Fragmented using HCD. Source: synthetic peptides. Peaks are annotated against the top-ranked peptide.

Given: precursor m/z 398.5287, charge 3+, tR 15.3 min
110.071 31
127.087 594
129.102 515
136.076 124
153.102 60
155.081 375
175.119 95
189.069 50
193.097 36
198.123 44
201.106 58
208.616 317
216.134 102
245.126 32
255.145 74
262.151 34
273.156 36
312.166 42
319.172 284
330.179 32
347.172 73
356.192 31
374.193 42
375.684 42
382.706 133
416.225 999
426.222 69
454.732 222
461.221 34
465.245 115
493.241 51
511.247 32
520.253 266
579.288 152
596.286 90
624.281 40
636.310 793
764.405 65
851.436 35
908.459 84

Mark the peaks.
y1 +R (175.119); y2 +S (262.151); y3 +G (319.172); y4 +P (416.225); y4++ (208.616); y5 +Y (579.288); y6 +G (636.310); y7 +K (764.405); y7++ (382.706); y8 +S (851.436); y8++ (426.222); y9 +G (908.459); y9++ (454.732); y10++ +M (520.253); y10+++ (347.172); b2 +GP (155.081); y2-NH3 (245.126); y7-NH3++ (374.193); y10-H2O++ (511.247); a2 (127.087); internal-MG (189.069); internal-SK-H2O (198.123); internal-SK (216.134); internal-GSK-H2O (255.145); internal-GSK (273.156); internal-GSKG (330.179); imm. Y (136.076)

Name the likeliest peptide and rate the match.
* GPMGSKGYPGSR [99%]